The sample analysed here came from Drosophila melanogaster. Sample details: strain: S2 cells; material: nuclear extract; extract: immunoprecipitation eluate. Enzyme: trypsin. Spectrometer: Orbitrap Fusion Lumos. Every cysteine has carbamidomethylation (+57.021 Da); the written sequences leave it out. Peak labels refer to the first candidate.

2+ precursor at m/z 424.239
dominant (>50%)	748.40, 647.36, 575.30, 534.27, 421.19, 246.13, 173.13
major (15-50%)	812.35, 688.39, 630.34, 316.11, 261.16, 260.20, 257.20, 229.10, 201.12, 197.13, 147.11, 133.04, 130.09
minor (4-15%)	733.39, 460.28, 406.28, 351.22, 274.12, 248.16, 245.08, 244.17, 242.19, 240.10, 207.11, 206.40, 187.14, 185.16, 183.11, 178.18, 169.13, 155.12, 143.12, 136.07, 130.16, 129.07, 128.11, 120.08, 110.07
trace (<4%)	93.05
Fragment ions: y(1)-NH3 at 130.09, immonium C(cam) at 133.04, y(1) at 147.11, a(2) at 173.13, b(2)-H2O at 183.11, b(2) at 201.12, int(LC-CO) at 246.13, y(2) at 261.16, int(LC) at 274.12, y(3) at 421.19, y(4) at 534.27, y(5) at 647.36, y(6) at 748.40
Proposed sequence: VTILCNK
Estimated probability: 0.99
Elemental formula: C36H66N10O11S | Monoisotopic mass: 846.4633 Da | Matched intensity: 54% | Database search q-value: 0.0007 | Protein match: Polyadenylate-binding protein 2 (Pabp2, Q7KNF2) | Residues: 125-131 | Observed mass: 846.463 Da